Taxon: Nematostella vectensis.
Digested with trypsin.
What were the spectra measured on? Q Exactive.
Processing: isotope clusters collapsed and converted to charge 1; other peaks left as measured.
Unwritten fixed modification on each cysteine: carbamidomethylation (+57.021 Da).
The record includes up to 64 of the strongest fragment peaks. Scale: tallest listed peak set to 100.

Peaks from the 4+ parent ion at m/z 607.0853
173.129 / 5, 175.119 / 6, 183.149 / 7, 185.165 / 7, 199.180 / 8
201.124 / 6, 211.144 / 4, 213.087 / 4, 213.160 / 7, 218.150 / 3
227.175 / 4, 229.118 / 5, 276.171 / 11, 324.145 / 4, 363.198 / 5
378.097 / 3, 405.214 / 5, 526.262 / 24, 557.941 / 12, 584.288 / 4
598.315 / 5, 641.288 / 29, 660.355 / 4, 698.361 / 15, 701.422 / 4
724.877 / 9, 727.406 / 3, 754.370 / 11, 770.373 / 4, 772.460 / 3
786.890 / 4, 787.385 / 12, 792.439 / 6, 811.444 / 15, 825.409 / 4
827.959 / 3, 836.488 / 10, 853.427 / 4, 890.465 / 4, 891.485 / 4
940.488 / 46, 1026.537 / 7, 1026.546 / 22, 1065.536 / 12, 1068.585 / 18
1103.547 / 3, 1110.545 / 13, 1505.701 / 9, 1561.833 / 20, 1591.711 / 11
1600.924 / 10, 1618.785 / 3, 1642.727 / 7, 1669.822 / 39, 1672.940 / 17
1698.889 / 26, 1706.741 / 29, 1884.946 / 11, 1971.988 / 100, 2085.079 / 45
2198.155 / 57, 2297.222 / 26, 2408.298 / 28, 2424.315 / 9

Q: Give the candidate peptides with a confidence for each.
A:
* KVLISGEHLERPAGLAIDYSTR (prob. 99%)

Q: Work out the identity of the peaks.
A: 173.13 internal IS-CO, 175.12 y1, 185.17 internal VL-CO, 199.18 internal LI-CO, 201.12 internal IS, 211.14 b2-NH3, 213.16 internal VL, 227.18 internal LI, 229.12 internal ID, 363.20 y3, 526.26 y4, 641.29 y5, 660.36 y12^2, 724.88 y13^2, 754.37 y6, 825.41 y7, 827.96 b16-NH3^2, 1561.83 y14, 1600.92 b15, 1698.89 y15, 1884.95 y17, 1971.99 y18, 2085.08 y19, 2198.16 y20, 2297.22 y21

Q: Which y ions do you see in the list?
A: y1, y3, y4, y5, y6, y7, y12, y13, y14, y15, y17, y18, y19, y20 and y21.

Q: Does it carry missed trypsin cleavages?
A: After K1; 1 in total.